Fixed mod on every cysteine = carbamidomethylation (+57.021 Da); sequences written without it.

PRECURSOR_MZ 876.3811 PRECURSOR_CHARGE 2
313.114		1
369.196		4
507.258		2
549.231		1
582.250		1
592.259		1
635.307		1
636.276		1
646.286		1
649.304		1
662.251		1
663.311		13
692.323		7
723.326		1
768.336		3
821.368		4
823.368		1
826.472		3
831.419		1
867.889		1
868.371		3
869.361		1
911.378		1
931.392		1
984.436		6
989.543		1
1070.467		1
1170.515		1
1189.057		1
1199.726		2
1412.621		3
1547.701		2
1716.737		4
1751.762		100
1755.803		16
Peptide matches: {"(pyro)-QIDQNWYEGEHHGR": "99%"}
Modified residues: cyclisation to pyroglutamate on the N-terminus
Monoisotopic mass: 1750.7448 Da
Backbone bonds with an ion: 7 of 13
From protein: Sorbin and SH3 domain-containing protein 1 (SORBS1, Q9BX66)
Protein positions: 825-838
Taxon: Homo sapiens
Measured neutral mass: 1750.748 Da
Peak annotations: 369.196 = y3, 582.250 = b5, 635.307 = y5, 692.323 = y6, 768.336 = b6, 821.368 = y7, 931.392 = b7, 984.436 = y8, 1170.515 = y9, 1412.621 = y11, 1751.762 = precursor

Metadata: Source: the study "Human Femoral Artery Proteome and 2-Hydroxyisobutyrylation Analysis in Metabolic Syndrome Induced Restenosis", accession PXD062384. organism=Homo sapiens. The study examines how metabolic syndrome relates to restenosis after stenting in peripheral arterial disease, profiling the proteome and lysine 2-hydroxyisobutyrylation (Khib) in human femoral artery tissue. Whole-proteome and Khib-modified peptide analyses were performed on restenotic vessels from patients with and without metabolic syndrome. Digested with trypsin. MS/MS acquired on timsTOF Pro. The peak lists were processed by MaxQuant, which moves fragments of known charge to their 1+ m/z.